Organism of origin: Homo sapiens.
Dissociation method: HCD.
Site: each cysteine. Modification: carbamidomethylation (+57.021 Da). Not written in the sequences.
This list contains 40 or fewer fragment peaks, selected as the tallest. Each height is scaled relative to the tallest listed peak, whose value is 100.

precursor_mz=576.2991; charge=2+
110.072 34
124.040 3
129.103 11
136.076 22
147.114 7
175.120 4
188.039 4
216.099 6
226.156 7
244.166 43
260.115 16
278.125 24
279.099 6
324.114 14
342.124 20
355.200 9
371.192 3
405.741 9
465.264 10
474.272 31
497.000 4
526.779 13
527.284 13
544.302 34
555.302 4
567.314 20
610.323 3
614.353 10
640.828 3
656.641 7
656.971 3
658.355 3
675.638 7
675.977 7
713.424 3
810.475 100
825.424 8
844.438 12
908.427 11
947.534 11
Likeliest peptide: GM(ox)HPVLQEPK, 99%
PTMs: oxidation on M2; Theoretical neutral mass: 1150.5805 Da; Species: Homo sapiens; Measured neutral mass: 1150.584 Da
Fragment annotation:
147.114,y1
244.166,y2
614.353,y5
713.424,y6
810.475,y7
405.741,y7 2+
947.534,y8
474.272,y8 2+
342.124,b3
908.427,b8
129.103,y1-H2O
226.156,y2-H2O
355.200,y3-H2O
465.264,y8-H2O 2+
278.125,b3-CH4SO
324.114,b3-H2O
844.438,b8-CH4SO
544.302,precursor-CH4SO 2+
371.192,internal LQE
567.314,internal PVLQE
110.072,Imm-H